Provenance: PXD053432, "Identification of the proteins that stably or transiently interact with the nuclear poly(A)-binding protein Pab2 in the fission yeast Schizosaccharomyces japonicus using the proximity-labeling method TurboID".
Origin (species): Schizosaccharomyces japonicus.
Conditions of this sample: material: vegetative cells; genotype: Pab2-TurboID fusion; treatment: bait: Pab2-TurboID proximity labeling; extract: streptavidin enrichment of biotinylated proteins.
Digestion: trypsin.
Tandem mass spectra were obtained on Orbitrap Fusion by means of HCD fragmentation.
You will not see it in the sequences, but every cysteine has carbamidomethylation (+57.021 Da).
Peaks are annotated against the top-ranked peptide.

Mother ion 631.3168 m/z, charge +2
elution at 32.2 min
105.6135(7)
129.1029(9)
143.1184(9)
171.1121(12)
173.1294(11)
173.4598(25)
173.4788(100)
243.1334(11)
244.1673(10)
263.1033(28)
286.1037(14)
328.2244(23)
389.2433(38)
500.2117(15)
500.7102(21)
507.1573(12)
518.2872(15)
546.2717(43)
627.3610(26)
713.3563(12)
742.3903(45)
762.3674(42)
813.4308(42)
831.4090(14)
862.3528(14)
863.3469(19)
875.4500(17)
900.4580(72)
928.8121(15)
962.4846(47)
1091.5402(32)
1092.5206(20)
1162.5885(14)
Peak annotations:
389.2433	y3
518.2872	y4
762.3674	y6
875.4500	y7
962.4846	y8
1091.5402	y9
546.2717	y9++
171.1121	b2
143.1184	a2
Ranking:
1) VAESIDEELTR, 99%
Mods: none
Bond coverage: 6 of 10
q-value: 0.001
Protein's organism: Schizosaccharomyces japonicus
Residues the ladder does not order: V1-A2, D6-E7, L9-R11